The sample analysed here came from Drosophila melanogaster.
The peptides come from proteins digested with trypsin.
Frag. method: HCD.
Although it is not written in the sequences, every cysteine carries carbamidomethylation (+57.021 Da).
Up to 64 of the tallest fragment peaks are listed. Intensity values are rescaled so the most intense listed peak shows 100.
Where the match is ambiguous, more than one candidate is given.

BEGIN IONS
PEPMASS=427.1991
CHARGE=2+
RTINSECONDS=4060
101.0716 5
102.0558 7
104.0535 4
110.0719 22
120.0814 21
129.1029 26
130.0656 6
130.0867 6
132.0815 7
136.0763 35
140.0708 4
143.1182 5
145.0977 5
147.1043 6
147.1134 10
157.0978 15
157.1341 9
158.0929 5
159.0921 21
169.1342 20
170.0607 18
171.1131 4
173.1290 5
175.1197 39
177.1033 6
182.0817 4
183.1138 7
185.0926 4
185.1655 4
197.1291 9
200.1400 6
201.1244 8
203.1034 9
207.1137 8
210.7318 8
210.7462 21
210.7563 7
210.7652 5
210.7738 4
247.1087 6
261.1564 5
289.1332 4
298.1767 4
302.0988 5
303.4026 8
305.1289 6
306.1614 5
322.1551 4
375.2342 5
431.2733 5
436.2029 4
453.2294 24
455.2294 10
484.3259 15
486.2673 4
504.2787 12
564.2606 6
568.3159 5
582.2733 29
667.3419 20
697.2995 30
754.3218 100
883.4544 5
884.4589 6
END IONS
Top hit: VGDEFMR (0.99)
PTMs: none; Bonds covered: 6 of 6; Organism: Drosophila melanogaster
Peaks accounted for:
y1	175.1197
y2	306.1614
y3	453.2294
y4	582.2733
y5	697.2995
y6	754.3218
b2	157.0978
y1-NH3	158.0929
y2-NH3	289.1332
y3-NH3	436.2029
y4-H2O	564.2606
a2	129.1029
int. GDE	302.0988
imm E	102.0558
imm M	104.0535
imm F	120.0814